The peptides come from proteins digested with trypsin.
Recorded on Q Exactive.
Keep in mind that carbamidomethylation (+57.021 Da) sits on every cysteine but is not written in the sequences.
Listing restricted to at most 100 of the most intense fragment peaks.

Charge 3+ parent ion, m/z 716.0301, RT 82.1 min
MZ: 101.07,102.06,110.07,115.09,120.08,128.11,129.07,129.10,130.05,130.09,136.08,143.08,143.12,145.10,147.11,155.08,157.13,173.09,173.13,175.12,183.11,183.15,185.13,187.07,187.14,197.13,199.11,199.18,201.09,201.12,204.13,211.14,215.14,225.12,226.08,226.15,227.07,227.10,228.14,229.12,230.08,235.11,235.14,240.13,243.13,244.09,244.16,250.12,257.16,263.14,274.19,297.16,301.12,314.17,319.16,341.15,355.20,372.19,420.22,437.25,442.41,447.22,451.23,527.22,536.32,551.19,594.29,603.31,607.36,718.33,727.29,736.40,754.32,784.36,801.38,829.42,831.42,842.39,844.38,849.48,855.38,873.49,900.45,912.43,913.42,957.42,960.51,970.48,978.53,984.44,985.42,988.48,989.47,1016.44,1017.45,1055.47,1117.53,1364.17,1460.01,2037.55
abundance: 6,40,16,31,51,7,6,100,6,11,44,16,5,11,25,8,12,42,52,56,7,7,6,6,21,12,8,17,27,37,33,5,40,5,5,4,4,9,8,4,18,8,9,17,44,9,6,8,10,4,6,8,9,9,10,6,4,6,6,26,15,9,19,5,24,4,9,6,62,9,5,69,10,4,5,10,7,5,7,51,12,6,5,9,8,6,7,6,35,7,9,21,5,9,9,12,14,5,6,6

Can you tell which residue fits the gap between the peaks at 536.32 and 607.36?
The residue matching the gap of 71.04 is alanine (A), residue mass 71.04.

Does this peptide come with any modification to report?
Modifications to report: none.

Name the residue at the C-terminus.
Arginine (R)

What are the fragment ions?
175.12 → y1 +R
274.19 → y2 +V
437.25 → y3 +Y
536.32 → y4 +V
607.36 → y5 +A
736.40 → y6 +E
849.48 → y7 +L
978.53 → y8 +E
201.09 → b2 +AE
855.38 → b8
984.44 → b9 +E
1055.47 → b10 +A
257.16 → y2-NH3
420.22 → y3-NH3
960.51 → y8-H2O
900.45 → y16-H2O²⁺
173.09 → a2
301.12 → int ENG
314.17 → int EAL
341.15 → int PEN
355.20 → int EKP
102.06 → imm(E)
136.08 → imm(Y)

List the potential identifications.
AEKPENGEEALELEAVYVR
Probability: 99%

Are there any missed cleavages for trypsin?
Count: 0.

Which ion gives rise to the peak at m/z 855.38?
The signal at m/z 855.38 is annotated b8: the first 8 residues (AEKPENGE), charge 1+.

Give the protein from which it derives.
Ig-like domain-containing protein (HMPREF9195_00510, A0AA87TFS6, Treponema medium), residues 248 to 266.

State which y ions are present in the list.
y1, y2, y3, y4, y5, y6, y7 and y8.